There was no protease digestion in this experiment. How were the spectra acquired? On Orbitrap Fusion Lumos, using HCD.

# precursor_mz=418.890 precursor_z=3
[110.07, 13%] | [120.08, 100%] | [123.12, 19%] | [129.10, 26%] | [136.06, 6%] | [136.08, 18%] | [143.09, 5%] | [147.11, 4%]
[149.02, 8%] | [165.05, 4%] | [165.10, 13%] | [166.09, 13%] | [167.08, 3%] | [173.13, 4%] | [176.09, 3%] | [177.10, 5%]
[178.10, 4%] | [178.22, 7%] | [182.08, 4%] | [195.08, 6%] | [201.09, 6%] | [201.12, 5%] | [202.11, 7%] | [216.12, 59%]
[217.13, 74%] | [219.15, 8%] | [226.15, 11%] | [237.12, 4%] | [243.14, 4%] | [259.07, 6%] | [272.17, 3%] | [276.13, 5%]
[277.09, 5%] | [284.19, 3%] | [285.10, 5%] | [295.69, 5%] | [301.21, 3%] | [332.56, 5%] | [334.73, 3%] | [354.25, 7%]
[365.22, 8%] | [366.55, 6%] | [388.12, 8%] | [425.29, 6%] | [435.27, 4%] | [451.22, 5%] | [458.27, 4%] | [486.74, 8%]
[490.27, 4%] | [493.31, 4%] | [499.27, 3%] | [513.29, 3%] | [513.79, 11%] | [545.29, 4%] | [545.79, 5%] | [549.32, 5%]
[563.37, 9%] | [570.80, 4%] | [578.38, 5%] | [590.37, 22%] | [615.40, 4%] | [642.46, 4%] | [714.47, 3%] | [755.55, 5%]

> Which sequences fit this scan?
FQM[Oxidation]ELPKKAF (confidence 99%)

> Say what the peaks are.
y1 166.09; y2 237.12; y3 365.22; y4 493.31; y5 590.37; y5²⁺ 295.69; y8²⁺ 490.27; b2 276.13; b9²⁺ 545.29; y8-CH4SO²⁺ 458.27; y9-NH3²⁺ 545.79; PKK internal 354.25; PKKA internal 425.29; F immonium 120.08